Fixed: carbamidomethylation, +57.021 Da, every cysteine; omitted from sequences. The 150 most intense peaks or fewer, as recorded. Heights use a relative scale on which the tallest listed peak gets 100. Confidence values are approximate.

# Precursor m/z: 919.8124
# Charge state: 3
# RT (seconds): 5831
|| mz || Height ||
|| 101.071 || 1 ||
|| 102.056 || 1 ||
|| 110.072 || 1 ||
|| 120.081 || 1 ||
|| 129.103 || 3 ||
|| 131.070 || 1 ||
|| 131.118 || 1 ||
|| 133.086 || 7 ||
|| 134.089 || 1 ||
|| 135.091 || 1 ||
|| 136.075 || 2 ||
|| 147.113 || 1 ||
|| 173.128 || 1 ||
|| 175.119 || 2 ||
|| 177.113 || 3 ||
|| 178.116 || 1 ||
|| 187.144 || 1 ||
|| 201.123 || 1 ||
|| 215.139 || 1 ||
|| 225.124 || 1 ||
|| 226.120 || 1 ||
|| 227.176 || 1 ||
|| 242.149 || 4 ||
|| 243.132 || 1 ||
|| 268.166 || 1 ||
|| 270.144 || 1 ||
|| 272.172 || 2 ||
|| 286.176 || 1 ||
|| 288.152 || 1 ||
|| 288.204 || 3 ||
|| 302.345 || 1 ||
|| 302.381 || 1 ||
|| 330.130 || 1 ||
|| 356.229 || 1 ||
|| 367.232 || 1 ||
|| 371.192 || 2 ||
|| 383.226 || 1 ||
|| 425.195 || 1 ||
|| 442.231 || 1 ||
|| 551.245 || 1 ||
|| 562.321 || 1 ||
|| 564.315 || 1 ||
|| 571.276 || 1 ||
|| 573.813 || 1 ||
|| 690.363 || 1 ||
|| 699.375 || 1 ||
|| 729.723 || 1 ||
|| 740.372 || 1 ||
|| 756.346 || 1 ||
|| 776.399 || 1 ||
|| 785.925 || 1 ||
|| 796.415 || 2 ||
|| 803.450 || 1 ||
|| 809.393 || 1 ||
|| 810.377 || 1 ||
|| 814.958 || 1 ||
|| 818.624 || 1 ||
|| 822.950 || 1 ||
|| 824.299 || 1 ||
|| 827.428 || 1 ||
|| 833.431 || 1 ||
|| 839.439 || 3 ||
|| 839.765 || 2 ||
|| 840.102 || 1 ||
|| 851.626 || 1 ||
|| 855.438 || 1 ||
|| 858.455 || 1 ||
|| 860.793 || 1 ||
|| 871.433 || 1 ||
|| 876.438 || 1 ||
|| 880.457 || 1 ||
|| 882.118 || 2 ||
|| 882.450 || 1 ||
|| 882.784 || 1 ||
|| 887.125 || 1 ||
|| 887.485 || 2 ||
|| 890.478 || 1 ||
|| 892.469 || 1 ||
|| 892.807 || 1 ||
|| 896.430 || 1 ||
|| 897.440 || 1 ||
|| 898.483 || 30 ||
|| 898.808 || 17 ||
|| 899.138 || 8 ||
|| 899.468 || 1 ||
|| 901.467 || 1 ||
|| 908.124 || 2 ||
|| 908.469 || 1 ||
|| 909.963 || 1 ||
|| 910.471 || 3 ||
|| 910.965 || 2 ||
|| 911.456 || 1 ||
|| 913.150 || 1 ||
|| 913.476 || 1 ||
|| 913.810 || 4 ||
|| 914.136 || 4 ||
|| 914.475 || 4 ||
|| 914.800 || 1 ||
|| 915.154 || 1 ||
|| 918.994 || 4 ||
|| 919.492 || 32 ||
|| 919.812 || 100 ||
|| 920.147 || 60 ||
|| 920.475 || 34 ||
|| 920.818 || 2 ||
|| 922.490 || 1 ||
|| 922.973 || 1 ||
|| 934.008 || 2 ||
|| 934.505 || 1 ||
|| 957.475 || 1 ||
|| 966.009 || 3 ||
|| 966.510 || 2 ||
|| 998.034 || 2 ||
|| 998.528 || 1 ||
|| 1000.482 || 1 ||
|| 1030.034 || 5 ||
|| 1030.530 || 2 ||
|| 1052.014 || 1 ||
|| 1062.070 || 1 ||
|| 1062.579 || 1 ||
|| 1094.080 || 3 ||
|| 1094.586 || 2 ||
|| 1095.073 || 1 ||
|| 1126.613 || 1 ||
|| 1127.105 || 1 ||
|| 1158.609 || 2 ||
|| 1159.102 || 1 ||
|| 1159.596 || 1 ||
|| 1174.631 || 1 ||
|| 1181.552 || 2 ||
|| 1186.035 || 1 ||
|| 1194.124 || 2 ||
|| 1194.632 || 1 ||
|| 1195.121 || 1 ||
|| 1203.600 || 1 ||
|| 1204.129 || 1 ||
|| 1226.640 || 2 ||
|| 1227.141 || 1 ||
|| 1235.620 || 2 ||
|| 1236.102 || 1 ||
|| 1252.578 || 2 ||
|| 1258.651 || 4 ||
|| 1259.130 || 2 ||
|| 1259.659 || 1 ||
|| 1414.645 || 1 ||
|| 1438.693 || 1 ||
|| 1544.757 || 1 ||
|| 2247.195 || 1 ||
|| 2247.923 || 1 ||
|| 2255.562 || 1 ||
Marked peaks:
y1	175.12
y2	288.20
y9++	573.81
y13++	822.95
y14++	858.46
y15++	922.49
y16++	966.01
y17++	1030.03
y18++	1094.08
y19++	1158.61
y20++	1194.12
y20+++	796.42
y21++	1258.65
y22+++	882.12
b2	242.15
b3	371.19
b4	442.23
b5	571.28
b6	699.38
b7	827.43
b11	1226.64
b21++	1235.62
y16-CH4SO++	934.01
y17-CH4SO++	998.03
y19-CH4SO++	1126.61
b2-NH3	225.12
b8-NH3	897.44
parent-CH4SO+++	898.48
parent-H2O+++	913.81
parent+++	919.81
internal-EAE	330.13
immonium Q	101.07
immonium E	102.06
y22+++ 13C	882.45
y22+++ 13C2	882.78
parent+++ 13C	920.15
parent+++ 13C2	920.48
y16-CH4SO++ 13C	934.51
y16++ 13C	966.51
y17-CH4SO++ 13C	998.53
y17++ 13C	1030.53
y18++ 13C	1094.59
y19-CH4SO++ 13C	1127.11
y19++ 13C	1159.10
y19++ 13C2	1159.60
y20++ 13C	1194.63
Potential peptides:
  LQEAEKQSQALQQELAM(+15.99)LREELR - 0.99
PTMs: oxidation on M17
Formula: C115H197N35O41S
Monoisotopic mass: 2756.4127 Da
Species: Homo sapiens
Precursor neutral mass: 2756.415 Da

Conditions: Sample from Homo sapiens. The protease here was trypsin. Fragmentation used: HCD.